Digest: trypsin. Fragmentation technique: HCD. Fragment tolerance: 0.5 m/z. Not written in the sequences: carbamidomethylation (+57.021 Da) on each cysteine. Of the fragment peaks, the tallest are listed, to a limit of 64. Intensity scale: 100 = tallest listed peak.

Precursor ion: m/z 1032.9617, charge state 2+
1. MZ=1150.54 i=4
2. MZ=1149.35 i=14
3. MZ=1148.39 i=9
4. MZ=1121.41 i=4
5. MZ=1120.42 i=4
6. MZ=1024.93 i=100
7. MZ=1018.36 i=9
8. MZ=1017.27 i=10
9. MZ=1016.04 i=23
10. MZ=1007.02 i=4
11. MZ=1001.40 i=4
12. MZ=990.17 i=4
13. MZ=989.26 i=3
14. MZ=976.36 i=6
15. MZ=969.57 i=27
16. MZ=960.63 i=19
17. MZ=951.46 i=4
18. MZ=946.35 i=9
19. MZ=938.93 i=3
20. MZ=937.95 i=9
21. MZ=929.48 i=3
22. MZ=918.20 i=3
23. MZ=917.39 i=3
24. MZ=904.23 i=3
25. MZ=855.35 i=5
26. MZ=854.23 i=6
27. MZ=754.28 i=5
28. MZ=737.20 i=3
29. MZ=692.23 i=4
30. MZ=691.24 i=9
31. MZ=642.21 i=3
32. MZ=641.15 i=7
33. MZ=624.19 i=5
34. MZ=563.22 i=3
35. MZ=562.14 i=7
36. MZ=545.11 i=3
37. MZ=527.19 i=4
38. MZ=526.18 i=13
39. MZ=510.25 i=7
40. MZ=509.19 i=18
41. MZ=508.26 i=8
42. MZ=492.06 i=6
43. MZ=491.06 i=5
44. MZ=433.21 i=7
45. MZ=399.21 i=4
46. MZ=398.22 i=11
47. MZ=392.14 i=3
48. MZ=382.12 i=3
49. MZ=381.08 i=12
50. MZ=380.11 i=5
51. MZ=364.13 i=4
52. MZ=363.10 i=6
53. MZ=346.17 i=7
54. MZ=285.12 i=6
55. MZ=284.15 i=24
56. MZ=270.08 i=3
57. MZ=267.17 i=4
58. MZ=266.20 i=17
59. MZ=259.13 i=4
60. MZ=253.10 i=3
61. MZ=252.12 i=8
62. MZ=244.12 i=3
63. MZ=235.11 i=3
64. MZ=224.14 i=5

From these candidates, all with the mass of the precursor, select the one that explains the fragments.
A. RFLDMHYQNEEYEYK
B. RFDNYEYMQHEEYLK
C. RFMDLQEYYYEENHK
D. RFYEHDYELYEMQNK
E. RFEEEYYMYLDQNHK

It's E: RFEEEYYMYLDQNHK.

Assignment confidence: 99%
Ion assignments:
y2-H2O	266.20
y2	284.15
y3-H2O	380.11
y3-NH3	381.08
y3-NH3 13C	382.12
y3	398.22
y3 13C	399.21
b3	433.21
y4-H2O	508.26
y4-NH3 or b7²⁺	509.19
y4	526.18
y4 13C	527.19
b4-NH3	545.11
b4	562.14
b4 13C	563.22
y5-NH3	624.19
y5	641.15
y5 13C	642.21
b5	691.24
b5 13C	692.23
y6-NH3	737.20
y6	754.28
b6	854.23
y7	917.39
p-NH3²⁺	1024.93
a8	1120.42
b8	1148.39